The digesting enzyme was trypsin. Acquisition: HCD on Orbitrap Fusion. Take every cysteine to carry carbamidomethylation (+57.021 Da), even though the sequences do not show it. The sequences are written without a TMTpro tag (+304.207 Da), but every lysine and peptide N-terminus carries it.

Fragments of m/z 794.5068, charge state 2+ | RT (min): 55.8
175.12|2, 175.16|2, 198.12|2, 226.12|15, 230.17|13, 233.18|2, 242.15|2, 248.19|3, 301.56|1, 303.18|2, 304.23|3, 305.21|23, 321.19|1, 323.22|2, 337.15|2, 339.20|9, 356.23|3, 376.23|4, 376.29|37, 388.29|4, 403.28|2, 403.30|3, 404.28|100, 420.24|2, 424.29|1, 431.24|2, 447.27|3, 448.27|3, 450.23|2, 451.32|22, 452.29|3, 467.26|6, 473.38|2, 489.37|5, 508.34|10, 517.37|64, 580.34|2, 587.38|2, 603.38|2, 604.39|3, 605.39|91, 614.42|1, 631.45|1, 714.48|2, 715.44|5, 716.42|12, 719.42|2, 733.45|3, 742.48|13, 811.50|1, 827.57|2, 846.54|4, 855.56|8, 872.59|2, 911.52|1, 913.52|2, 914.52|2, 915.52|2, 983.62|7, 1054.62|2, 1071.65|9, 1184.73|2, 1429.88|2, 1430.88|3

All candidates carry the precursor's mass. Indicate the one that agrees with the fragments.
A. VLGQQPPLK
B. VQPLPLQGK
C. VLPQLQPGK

Select C (VLPQLQPGK).

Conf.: very strong, 99%
Matched peaks: internal PQ-CO 198.12; internal PQ 226.12; internal QL 242.15; tag ion 305.21; internal LPQ 339.20; a(1) 376.29; b(1) 404.28; y(1) 451.32; internal LPQL 452.29; internal PQLQ 467.26; a(2) 489.37; y(2) 508.34; b(2) 517.37; y(3)-H2O 587.38; y(3) 605.39; b(3) 614.42; a(4) 714.48; y(4)-H2O 715.44; y(4)-NH3 716.42; y(4) 733.45; b(4) 742.48; a(5) 827.57; y(5) 846.54; b(5) 855.56; b(6) 983.62; y(7)-NH3 1054.62; y(7) 1071.65; y(8) 1184.73